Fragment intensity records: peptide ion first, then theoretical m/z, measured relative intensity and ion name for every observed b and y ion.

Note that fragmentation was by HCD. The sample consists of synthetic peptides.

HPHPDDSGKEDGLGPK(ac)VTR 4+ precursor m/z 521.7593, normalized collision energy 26
mz 175.119 abund 40 y1+
mz 235.119 abund 380 b2+
mz 276.167 abund 120 y2+
mz 292.632 abund 80 b5++
mz 321.700 abund 999 y5++
mz 350.146 abund 50 b6++
mz 350.211 abund 929 y6++
mz 372.178 abund 150 b3+
mz 375.235 abund 280 y3+
mz 393.662 abund 10 b7++
mz 405.839 abund 80 b11+++
mz 406.753 abund 20 y7++
mz 424.846 abund 40 b12+++
mz 462.541 abund 100 b13+++
mz 481.548 abund 140 b14+++
mz 486.220 abund 20 b9++
mz 545.341 abund 190 y4+
mz 550.741 abund 30 b10++
mz 570.601 abund 40 b16+++
mz 571.620 abund 320 y16+++
mz 608.255 abund 40 b11++
mz 617.306 abund 80 y17+++
mz 636.766 abund 130 b12++
mz 642.393 abund 460 y5+
mz 649.657 abund 180 y18+++
mz 649.857 abund 30 y12++
mz 693.308 abund 360 b13++
mz 699.284 abund 40 b6+
mz 699.415 abund 400 y6+
mz 721.818 abund 400 b14++
mz 750.886 abund 60 y14++
mz 770.345 abund 40 b15++
mz 808.400 abund 70 y15++
mz 843.338 abund 10 b8+
mz 855.398 abund 30 b16++
mz 856.926 abund 120 y16++
mz 869.520 abund 40 y8+

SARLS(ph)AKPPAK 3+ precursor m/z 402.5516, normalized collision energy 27
mz 147.113 abund 150 y1+
mz 159.076 abund 20 b2+
mz 206.631 abund 360 y4++
mz 218.150 abund 30 y2+
mz 306.197 abund 20 y6++
mz 315.203 abund 190 y3+
mz 412.255 abund 999 y4+
mz 428.262 abund 20 b4+
mz 524.289 abund 30 y9++
mz 530.271 abund 80 b10++
mz 559.808 abund 30 y10++
mz 794.392 abund 20 b7+

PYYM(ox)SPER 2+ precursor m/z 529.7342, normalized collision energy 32
mz 175.119 abund 150 y1+
mz 261.123 abund 490 b2+
mz 399.676 abund 40 y6++
mz 401.214 abund 140 y3+
mz 424.187 abund 110 b3+
mz 481.208 abund 50 y7++
mz 488.246 abund 320 y4+
mz 635.282 abund 370 y5+
mz 658.254 abund 20 b5+
mz 798.345 abund 999 y6+
mz 884.349 abund 20 b7+
mz 961.408 abund 679 y7+

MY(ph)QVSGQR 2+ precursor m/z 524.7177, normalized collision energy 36
mz 175.119 abund 529 y1+
mz 224.119 abund 10 y4++
mz 303.178 abund 130 y2+
mz 360.199 abund 280 y3+
mz 375.077 abund 589 b2+
mz 447.231 abund 999 y4+
mz 503.136 abund 350 b3+
mz 546.299 abund 669 y5+
mz 602.204 abund 20 b4+
mz 674.358 abund 859 y6+
mz 917.388 abund 549 y7+

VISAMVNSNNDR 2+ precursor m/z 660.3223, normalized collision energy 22
mz 175.119 abund 80 y1+
mz 213.160 abund 350 b2+
mz 300.192 abund 50 b3+
mz 371.229 abund 80 b4+
mz 475.211 abund 70 y8++
mz 502.269 abund 140 b5+
mz 554.246 abund 290 y10++
mz 601.338 abund 230 b6+
mz 605.264 abund 170 y5+
mz 610.788 abund 70 y11++
mz 719.307 abund 509 y6+
mz 818.375 abund 509 y7+
mz 949.416 abund 230 y8+
mz 1020.453 abund 80 y9+
mz 1107.485 abund 999 y10+

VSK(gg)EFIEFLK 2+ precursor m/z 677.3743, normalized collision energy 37
mz 147.113 abund 559 y1+
mz 187.108 abund 120 b2+
mz 260.197 abund 410 y2+
mz 407.265 abund 430 y3+
mz 429.246 abund 50 b3+
mz 536.308 abund 420 y4+
mz 584.324 abund 80 y8++
mz 627.840 abund 70 y9++
mz 649.392 abund 280 y5+
mz 796.460 abund 629 y6+
mz 925.503 abund 999 y7+
mz 947.483 abund 60 b7+
mz 1167.641 abund 110 y8+
mz 1254.673 abund 170 y9+

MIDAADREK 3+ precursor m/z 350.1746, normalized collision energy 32
mz 147.113 abund 70 y1+
mz 216.632 abund 40 y3++
mz 276.155 abund 50 y2+
mz 309.664 abund 170 y5++
mz 345.182 abund 310 y6++
mz 402.696 abund 150 y7++
mz 432.257 abund 370 y3+
mz 547.283 abund 420 y4+
mz 618.321 abund 999 y5+
mz 689.358 abund 639 y6+
mz 804.385 abund 699 y7+

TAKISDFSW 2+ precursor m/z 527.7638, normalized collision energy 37
mz 173.092 abund 100 b2+
mz 205.097 abund 999 y1+
mz 292.129 abund 519 y2+
mz 301.187 abund 120 b3+
mz 308.669 abund 20 b6++
mz 414.271 abund 220 b4+
mz 501.303 abund 100 b5+
mz 616.330 abund 170 b6+
mz 763.398 abund 90 b7+
mz 850.430 abund 50 b8+
mz 882.436 abund 50 y7+

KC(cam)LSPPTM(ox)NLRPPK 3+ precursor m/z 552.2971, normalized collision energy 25
mz 341.218 abund 222 y3+
mz 436.245 abund 111 y7++
mz 489.249 abund 222 b4+
mz 497.319 abund 222 y4+
mz 583.821 abund 777 y10++
mz 627.337 abund 333 y11++
mz 657.836 abund 333 b11++
mz 683.879 abund 333 y12++
mz 724.446 abund 222 y6+
mz 763.895 abund 999 y13++

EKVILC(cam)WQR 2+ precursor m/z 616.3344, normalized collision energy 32
mz 175.119 abund 110 y1+
mz 258.145 abund 200 b2+
mz 303.178 abund 60 y2+
mz 357.213 abund 490 b3+
mz 470.297 abund 90 b4+
mz 489.257 abund 120 y3+
mz 551.813 abund 90 y8++
mz 583.381 abund 20 b5+
mz 649.287 abund 519 y4+
mz 762.372 abund 869 y5+
mz 875.456 abund 999 y6+
mz 974.524 abund 799 y7+